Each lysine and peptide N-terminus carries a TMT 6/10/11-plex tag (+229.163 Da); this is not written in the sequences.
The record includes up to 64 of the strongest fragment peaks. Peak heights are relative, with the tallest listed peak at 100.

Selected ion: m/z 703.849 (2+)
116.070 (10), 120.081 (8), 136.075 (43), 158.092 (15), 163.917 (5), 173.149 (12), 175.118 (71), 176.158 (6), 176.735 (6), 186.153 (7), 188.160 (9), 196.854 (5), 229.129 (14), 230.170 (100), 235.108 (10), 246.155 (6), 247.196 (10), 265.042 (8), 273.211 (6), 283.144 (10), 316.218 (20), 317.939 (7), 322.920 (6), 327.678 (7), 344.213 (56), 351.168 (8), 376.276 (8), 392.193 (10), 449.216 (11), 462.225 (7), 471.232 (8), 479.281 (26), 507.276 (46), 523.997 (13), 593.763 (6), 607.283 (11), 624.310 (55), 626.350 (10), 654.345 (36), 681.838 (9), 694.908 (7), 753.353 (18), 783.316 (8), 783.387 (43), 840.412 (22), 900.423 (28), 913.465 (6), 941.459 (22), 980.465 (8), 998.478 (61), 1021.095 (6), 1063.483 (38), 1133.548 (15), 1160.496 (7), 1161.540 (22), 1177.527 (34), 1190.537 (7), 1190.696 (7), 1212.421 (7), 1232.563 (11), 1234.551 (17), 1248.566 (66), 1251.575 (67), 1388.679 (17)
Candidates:
1. NYFEGTGYAR	99%
Modifications: only the fixed ones
Chemical formula: C61[13C]4H92N15[15N]O19
Monoisotopic mass: 1405.6829 Da
Explained intensity: 66%
Bonds covered: 9 of 9
Residues the ladder does not order: none
Marked peaks: 120.08 [imm(F)]; 136.08 [imm(Y)]; 158.09 [y1-NH3]; 175.12 [y1]; 229.13 [y2-NH3]; 230.17 [whole tag]; 235.11 [int(YA)]; 246.16 [y2]; 316.22 [a1]; 344.21 [b1]; 392.19 [y3-NH3]; 449.22 [y4-NH3]; 479.28 [a2]; 507.28 [b2]; 607.28 [y6-NH3]; 624.31 [y6]; 626.35 [a3]; 654.35 [b3]; 753.35 [y7]; 783.39 [b4]; 840.41 [b5]; 900.42 [y8]; 913.47 [a6]; 941.46 [b6]; 980.47 [b7-H2O]; 998.48 [b7]; 1063.48 [y9]; 1133.55 [a8]; 1161.54 [b8]

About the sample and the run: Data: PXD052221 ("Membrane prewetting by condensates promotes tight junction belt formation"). Biological source: Canis lupus familiaris. Recorded for this sample: strain: MDCK-II. Digestion of the proteins employed trypsin. The instrument used was Orbitrap Fusion Lumos.